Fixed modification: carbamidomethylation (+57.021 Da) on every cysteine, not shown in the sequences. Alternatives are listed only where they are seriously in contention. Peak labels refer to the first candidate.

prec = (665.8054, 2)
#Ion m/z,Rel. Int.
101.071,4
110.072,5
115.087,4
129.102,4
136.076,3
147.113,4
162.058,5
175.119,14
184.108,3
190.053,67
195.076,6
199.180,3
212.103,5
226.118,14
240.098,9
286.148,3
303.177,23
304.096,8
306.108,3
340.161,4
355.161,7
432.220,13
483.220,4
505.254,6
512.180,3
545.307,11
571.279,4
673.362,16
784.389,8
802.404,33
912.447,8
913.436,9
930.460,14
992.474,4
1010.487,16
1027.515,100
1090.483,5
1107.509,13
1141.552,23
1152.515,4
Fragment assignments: y1 +R (175.119), y2 +Q (303.177), y3 +E (432.220), y4 +L (545.307), y5 +Q (673.362), y6 +E (802.404), y7 +Q (930.460), y8 +P (1027.515), y9 +N (1141.552), y9^2+ (571.279), b1 +[Acetyl]-M[Oxidation] (190.053), b2 +N (304.096), y2-17 (286.148), y6-18 (784.389), y7-18 (912.447), y7-17 (913.436), y8-17 (1010.487), y8-18^2+ (505.254), b2-64 (240.098), b4-17 (512.180), a1 (162.058), internal NP-28 (184.108), internal NP (212.103), internal PQ (226.118), internal NPQ (340.161), internal PQE (355.161), internal PQEQ (483.220), immonium Q (101.071)
Putative IDs:
1. [Acetyl]-M[Oxidation]NPQEQLEQR (99%)
Modifications: acetylation on the N-terminus and oxidation on M1
Monoisotopic mass: 1329.5983 Da
Share of listed intensity explained: 88%
Protein: Beta-crystallin A2 (cryba2b, Q45FX9)
Taxon: Danio rerio
Measured neutral mass: 1329.596 Da

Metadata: This one is from Danio rerio. Digestion protease: trypsin. Run on Q Exactive. Peaks come from MaxQuant's processed lists, in which most multiply charged fragments are given as 1+.